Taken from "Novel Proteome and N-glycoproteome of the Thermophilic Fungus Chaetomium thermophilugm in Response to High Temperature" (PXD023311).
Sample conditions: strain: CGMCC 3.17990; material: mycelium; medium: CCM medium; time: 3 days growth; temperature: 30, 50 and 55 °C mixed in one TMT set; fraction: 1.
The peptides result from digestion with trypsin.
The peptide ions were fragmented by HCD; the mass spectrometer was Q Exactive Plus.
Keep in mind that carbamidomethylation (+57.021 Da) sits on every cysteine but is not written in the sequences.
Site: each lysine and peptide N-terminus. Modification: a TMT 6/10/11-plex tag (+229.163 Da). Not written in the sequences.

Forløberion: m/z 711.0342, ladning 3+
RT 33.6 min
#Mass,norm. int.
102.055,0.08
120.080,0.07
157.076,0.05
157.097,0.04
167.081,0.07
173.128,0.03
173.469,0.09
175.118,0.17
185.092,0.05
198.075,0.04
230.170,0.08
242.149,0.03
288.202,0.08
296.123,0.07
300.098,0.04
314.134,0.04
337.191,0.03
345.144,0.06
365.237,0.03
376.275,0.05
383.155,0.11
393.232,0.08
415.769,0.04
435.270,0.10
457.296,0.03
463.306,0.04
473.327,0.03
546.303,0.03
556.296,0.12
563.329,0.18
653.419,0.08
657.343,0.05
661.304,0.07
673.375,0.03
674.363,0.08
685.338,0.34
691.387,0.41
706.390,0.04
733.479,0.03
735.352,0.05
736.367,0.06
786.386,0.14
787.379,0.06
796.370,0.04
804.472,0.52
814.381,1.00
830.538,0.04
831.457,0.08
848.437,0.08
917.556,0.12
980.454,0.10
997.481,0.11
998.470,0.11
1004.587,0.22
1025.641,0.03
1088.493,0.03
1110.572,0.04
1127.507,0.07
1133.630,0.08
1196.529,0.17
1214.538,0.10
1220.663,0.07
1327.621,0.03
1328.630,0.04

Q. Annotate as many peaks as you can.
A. y1 +R = 175.118, y2 +I = 288.202, y3 +F = 435.270, y4 +Q = 563.329, y5 +Q = 691.387, y6 +L = 804.472, y7 +L = 917.556, y8 +S = 1004.587, y9 +E = 1133.630, y10 +S = 1220.663, b1 +Y = 393.232, b2 +Y = 556.296, b3 +E = 685.338, b4 +E = 814.381, b6 +PS = 998.470, b7 +E = 1127.507, b8 +S = 1214.538, b9 +L = 1327.621, y4-NH3 = 546.303, y5-NH3 = 674.363, b4-H2O = 796.370, b6-H2O = 980.454, b8-H2O = 1196.529, a1 = 365.237, a3 = 657.343, a4 = 786.386, int. PS-CO = 157.097, int. PS-H2O = 167.081, int. PS = 185.092, int. LQ = 242.149, int. EPS-H2O = 296.123, int. EPS = 314.134, Imm-E = 102.055, Imm-F = 120.080, tag ion = 230.170, b9 iso1 = 1328.630

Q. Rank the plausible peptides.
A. YYEEPSESLLQQFIR (confidence 99%)

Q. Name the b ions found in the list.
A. b1, b2, b3, b4, b6, b7, b8 and b9.

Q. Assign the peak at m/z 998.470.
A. The annotation at m/z 998.470 is b6, which stands for the first 6 residues (YYEEPS), charge 1+.

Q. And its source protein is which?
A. Hedgehog receptor-like protein (CTHT_0043300, G0SAS3, Chaetomium thermophilum), residues 814 to 828.